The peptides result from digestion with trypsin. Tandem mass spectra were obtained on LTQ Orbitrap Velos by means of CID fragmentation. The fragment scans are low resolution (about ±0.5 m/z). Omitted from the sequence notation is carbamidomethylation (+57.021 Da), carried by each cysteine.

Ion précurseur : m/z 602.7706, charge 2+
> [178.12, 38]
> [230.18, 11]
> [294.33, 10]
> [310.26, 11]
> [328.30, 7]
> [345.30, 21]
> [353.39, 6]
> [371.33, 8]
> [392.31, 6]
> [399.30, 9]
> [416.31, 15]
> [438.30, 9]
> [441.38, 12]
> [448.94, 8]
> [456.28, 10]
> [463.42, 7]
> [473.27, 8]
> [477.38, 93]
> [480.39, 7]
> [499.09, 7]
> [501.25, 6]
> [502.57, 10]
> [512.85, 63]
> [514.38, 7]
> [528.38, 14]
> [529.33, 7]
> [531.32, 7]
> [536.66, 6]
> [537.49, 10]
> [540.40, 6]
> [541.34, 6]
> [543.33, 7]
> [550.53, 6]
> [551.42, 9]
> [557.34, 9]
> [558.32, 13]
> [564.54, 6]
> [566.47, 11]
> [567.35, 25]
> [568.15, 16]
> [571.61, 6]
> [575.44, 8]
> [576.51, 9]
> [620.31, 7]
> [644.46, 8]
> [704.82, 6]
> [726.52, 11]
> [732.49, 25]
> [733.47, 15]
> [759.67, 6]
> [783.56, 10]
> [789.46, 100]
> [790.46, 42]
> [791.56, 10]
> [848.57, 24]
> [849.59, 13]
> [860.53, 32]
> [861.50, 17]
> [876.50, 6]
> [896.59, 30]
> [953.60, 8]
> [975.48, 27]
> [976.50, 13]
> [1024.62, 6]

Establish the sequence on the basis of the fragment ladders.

The precursor m/z of 602.7706 at charge 2+ translates to a neutral mass of 1203.527 Da.

For the y series, read from the C-terminus and start from water plus a proton (19.018):
y2 294.33: +275.31 = maybe C(+57.02) + D, or F + K/Q, or K/Q + M(+15.99); order not shown
y3 441.38: +147.05 = F
y4 528.38: +87.00 = S
y6 732.49: +204.11 = maybe F + G, or G + M(+15.99); order not shown
y7 789.46: +56.97 = G
y8 860.53: +71.07 = A
y9 975.48: +114.95 = D
Spacing between the final y ion and MH+: 229.05 = maybe D + N, or K/Q + T; order not shown

b ladder as read from the N-terminus, with a proton (1.007) as the base:
b2 230.18: +229.17 = maybe D + N, or K/Q + T; order not shown
b3 345.30: +115.12 = D
b4 416.31: +71.01 = A
b5 473.27: +56.96 = G
b6 620.31: +147.04 = F

Given the precursor mass, the b ion at 620.31 and the y ion at 528.38 break bonds that are 56.85 apart: G

That gives {229.17}DAGFGSF{275.31}; these steps do not settle the rest.

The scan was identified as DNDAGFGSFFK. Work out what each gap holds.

229.17 = DN (calculated 229.070)
275.31 = FK (calculated 275.163)
Total: 1203.520 Da calculated, 1203.527 Da from the precursor.

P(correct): 90%
Marked peaks: 294.33: y2 | 441.38: y3 | 528.38: y4 | 732.49: y6 | 789.46: y7 | 860.53: y8 | 975.48: y9 | 230.18: b2 | 345.30: b3 | 416.31: b4 | 473.27: b5 | 620.31: b6 | 567.35: y5-H2O | 328.30: b3-NH3 | 399.30: b4-NH3 | 456.28: b5-NH3 | 733.47: y6 isotope | 790.46: y7 isotope | 861.50: y8 isotope | 976.50: y9 isotope